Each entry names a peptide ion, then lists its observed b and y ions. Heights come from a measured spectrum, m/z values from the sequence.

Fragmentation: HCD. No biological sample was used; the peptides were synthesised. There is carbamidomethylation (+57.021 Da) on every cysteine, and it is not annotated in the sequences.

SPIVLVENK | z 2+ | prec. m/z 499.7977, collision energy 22
147.113 (int. 4) <y1>
185.092 (int. 48) <b2>
261.156 (int. 24) <y2>
298.176 (int. 75) <b3>
390.198 (int. 19) <y3>
397.245 (int. 61) <b4>
407.755 (int. 27) <y7++>
456.282 (int. 79) <y8++>
489.267 (int. 54) <y4>
510.329 (int. 30) <b5>
602.351 (int. 100) <y5>
609.397 (int. 12) <b6>
701.419 (int. 81) <y6>
738.440 (int. 7) <b7>
814.503 (int. 41) <y7>
852.483 (int. 1) <b8>
911.556 (int. 1) <y8>

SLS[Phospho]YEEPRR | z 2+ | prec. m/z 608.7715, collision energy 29
175.119 (int. 52) <y1>
201.123 (int. 14) <b2>
279.161 (int. 15) <y4++>
343.683 (int. 8) <y5++>
425.214 (int. 85) <y6++>
428.273 (int. 100) <y3>
508.714 (int. 17) <y7++>
557.315 (int. 30) <y4>
686.358 (int. 12) <y5>
849.421 (int. 31) <y6>
1016.420 (int. 8) <y7>

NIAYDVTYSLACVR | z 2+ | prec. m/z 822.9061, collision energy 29
175.119 (int. 8) <y1>
228.134 (int. 100) <b2>
274.187 (int. 5) <y2>
299.171 (int. 70) <b3>
434.218 (int. 13) <y3>
462.235 (int. 5) <b4>
505.255 (int. 22) <y4>
577.262 (int. 12) <b5>
618.339 (int. 14) <y5>
676.330 (int. 8) <b6>
705.371 (int. 40) <y6>
777.378 (int. 5) <b7>
868.435 (int. 46) <y7>
969.482 (int. 90) <y8>
1027.473 (int. 2) <b9>
1068.551 (int. 35) <y9>
1183.578 (int. 66) <y10>
1346.641 (int. 69) <y11>
1417.678 (int. 72) <y12>